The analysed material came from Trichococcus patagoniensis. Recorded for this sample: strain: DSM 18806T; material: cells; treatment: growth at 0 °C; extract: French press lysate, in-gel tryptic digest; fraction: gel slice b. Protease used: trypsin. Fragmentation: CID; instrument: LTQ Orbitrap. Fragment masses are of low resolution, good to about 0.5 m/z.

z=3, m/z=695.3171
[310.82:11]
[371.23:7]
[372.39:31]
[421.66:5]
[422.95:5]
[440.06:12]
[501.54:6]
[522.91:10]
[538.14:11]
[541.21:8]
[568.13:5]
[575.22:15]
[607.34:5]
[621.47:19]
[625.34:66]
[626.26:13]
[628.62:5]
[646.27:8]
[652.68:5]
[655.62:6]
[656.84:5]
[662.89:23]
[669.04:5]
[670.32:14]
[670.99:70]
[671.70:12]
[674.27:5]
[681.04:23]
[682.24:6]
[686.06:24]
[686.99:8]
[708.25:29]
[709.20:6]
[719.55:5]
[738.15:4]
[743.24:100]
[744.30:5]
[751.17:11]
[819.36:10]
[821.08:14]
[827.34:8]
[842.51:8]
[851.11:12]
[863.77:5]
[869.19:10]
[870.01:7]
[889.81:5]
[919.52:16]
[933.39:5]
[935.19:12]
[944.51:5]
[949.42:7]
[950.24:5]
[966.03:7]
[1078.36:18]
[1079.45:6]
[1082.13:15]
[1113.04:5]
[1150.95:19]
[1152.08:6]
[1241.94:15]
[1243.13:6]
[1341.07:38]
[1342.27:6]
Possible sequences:
  AAYGC[+57.0215]PDEAFC[+57.0215]VPAEVTAR: 90%
Modifications: carbamidomethylation on C5 and carbamidomethylation on C11; Elemental formula: C89H134N24O30S2; Calculated mass: 2082.9139 Da; Precursor mass error: +7.5 ppm; Cleavages seen: 9 of 18; Organism: Trichococcus patagoniensis; Stretches of unproven order: A1-Y3, G4-C5, P6-A9, E15-V16, T17-R19
Matched peaks:
575.22 y5
646.27 y6
743.24 y7
372.39 y7(2+)
421.66 y8(2+)
501.54 y9(2+)
889.81 y16(2+)
522.91 b5
935.19 b9
621.47 b11(2+)
670.99 b12(2+)
869.19 b16(2+)
744.30 y7+i